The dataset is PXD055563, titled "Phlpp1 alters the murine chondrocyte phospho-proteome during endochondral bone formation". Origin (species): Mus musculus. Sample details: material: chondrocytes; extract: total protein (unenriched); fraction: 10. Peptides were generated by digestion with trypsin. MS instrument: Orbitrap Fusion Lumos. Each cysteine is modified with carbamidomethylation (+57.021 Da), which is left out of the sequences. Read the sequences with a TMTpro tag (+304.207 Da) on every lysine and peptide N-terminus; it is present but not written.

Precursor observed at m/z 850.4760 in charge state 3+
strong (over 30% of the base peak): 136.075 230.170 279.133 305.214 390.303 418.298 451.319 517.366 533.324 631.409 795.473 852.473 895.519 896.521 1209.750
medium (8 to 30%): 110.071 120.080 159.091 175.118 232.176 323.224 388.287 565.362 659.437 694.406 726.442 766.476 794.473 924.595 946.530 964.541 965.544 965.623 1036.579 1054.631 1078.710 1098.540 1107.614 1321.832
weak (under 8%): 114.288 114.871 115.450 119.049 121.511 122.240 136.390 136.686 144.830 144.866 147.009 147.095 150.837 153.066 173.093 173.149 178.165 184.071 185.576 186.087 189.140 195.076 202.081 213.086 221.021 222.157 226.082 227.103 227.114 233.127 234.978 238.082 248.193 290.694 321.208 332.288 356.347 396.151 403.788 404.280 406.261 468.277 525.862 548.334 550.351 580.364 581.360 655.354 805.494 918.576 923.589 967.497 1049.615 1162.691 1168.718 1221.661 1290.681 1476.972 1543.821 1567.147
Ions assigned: y1 (451.319), y2 (565.362), y3 (694.406), y5 (852.473), y6 (967.497), y7 (1098.540), b1 (418.298), b2 (533.324), b3 (965.623), b4 (1078.710), b5 (1209.750), b7++ (726.442), y2-NH3 (548.334), a1 (390.303), cleaved tag (305.214)
Peptide: IDKLMIEMDGTENK
Estimated confidence: 99%
Calculated monoisotopic mass: 2548.4062 Da
Observed mass: 2548.406 Da
Order not shown by the fragments: I6-E7, G10-T11